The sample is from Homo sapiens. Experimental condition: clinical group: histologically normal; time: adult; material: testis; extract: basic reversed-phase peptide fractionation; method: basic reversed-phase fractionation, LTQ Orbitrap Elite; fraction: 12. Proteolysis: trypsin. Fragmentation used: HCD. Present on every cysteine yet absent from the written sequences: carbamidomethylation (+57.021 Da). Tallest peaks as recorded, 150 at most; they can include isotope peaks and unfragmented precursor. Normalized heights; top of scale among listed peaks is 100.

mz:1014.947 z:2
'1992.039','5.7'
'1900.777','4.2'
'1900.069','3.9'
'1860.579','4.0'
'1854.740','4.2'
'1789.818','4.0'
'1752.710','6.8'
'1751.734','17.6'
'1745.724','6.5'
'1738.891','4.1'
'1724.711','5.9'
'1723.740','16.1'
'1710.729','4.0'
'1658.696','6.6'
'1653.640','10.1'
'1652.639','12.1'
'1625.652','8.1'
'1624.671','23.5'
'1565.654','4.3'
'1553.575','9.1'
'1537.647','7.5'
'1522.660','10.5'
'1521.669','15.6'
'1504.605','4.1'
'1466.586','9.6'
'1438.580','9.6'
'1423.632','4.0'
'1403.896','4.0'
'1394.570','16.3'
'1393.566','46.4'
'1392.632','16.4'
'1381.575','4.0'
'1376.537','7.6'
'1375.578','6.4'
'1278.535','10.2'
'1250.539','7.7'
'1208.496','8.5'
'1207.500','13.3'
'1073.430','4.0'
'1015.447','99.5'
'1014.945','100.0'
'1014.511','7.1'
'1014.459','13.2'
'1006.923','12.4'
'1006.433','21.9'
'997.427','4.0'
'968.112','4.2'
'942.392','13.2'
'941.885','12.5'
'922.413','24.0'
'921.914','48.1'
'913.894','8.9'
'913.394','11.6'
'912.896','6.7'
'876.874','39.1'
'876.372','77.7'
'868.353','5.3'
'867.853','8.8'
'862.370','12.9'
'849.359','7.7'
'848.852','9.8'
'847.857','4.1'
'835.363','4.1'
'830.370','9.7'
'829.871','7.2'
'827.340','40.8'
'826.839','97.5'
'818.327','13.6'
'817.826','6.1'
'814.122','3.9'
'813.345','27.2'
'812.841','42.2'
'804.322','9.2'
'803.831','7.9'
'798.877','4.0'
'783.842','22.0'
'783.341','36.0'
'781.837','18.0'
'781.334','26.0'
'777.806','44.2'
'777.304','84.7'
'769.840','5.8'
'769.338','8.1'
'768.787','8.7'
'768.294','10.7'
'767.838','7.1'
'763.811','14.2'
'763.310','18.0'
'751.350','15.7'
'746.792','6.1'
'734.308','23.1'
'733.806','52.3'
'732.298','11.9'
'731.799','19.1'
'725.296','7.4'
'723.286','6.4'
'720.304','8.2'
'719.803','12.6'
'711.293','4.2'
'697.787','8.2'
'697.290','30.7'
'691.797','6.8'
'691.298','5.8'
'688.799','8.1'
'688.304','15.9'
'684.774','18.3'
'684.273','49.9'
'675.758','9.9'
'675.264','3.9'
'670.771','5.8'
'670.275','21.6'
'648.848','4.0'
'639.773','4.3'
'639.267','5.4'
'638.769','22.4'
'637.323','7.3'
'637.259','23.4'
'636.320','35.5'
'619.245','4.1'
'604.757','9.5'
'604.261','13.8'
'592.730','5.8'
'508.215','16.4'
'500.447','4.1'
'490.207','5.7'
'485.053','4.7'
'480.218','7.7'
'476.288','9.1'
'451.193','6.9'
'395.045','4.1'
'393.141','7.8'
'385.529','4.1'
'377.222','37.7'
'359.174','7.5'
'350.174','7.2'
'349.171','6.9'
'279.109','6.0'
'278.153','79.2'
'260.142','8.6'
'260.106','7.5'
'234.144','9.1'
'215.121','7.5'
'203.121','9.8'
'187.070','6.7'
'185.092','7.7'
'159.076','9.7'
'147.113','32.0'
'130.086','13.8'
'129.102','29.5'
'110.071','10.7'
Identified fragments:
147.113  y(1) +K
278.153  y(2) +M
377.222  y(3) +V
476.288  y(4) +V
636.320  y(5) +C
751.350  y(6) +D
1392.632  y(11)
1521.669  y(12) +E
829.871  y(13)²⁺ +H
921.914  y(15)²⁺ +PS
187.070  b(2) +GE
508.215  b(5) +PSH
637.259  b(6) +E
1278.535  b(11)
1393.566  b(12) +D
697.290  b(12)²⁺
777.304  b(13)²⁺ +C
826.839  b(14)²⁺ +V
1751.734  b(15) +V
876.372  b(15)²⁺
941.885  b(16)²⁺ +M
129.102  y(1)-H2O
130.086  y(1)-NH3
260.142  y(2)-H2O
862.370  y(7)-H2O
688.304  y(11)-NH3²⁺
913.394  y(15)-NH3²⁺
490.207  b(5)-H2O
619.245  b(6)-H2O
1376.537  b(12)-NH3
768.294  b(13)-H2O²⁺
817.826  b(14)-H2O²⁺
818.327  b(14)-NH3²⁺
867.853  b(15)-NH3²⁺
159.076  a(2)
480.218  a(5)
1723.740  a(15)
1006.433  precursor-NH3²⁺
1014.945  precursor²⁺
185.092  internal PS
260.106  internal CV
359.174  internal CVV
451.193  internal EPSH
110.071  imm H
637.323  y(5)+i
688.799  y(11)-NH3²⁺+i
697.787  b(12)²⁺+i
777.806  b(13)²⁺+i
827.340  b(14)²⁺+i
830.370  y(13)²⁺+i
868.353  b(15)-NH3²⁺+i
876.874  b(15)²⁺+i
913.894  y(15)-NH3²⁺+i
922.413  y(15)²⁺+i
942.392  b(16)²⁺+i
1015.447  precursor²⁺+i
1394.570  b(12)+i
1522.660  y(12)+i
Putative peptide: GEPSHENNRQEDCVVMK (firm)
Mods: only the fixed ones; Molecular formula: C80H129N27O31S2; Monoisotopic mass: 2027.8789 Da; Explained intensity: 60%; Taxon: Homo sapiens; Precursor neutral mass: 2027.879 Da